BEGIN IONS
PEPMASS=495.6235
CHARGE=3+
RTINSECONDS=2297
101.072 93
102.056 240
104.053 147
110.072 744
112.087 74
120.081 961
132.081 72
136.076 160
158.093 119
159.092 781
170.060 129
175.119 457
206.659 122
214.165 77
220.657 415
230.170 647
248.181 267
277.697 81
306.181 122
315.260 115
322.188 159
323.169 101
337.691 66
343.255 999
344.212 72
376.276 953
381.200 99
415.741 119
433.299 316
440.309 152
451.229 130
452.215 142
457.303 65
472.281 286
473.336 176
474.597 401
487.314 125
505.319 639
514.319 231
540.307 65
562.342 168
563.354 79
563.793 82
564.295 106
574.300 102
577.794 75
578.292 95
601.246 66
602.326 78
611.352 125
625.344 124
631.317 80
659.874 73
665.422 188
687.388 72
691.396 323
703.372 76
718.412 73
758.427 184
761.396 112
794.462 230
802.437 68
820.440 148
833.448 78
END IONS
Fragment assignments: {"376.28": "y1", "505.32": "y2", "691.40": "y3", "820.44": "y4", "343.26": "b1", "440.31": "b2", "665.42": "b4", "794.46": "b5", "487.31": "y2-H2O", "337.69": "y3-NH3 2+", "802.44": "y4-H2O", "315.26": "a1", "323.17": "internal PPQ", "452.22": "internal PPQE", "101.07": "immonium Q", "102.06": "immonium E", "159.09": "immonium W", "230.17": "tag ion"}
Possible peptides: {"[+229.1629]-LPPQEWEK[+229.1629]": "99%"}
PTMs: a TMT 6/10/11-plex tag on the N-terminus and a TMT 6/10/11-plex tag on K8; Calculated monoisotopic mass: 1483.8441 Da; Error: +3.1 ppm; Explained intensity: 43%; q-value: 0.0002; Species: Rattus norvegicus; Observed mass: 1483.849 Da

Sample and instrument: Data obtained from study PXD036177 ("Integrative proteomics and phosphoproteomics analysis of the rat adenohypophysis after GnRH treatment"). Species of origin: Rattus norvegicus. The sample: material: adenohypophysis; multiplexed conditions: negative control and GnRH (gonadorelin) treated. Cleaved with trypsin. Acquisition details: instrument Q Exactive HF, fragmentation HCD.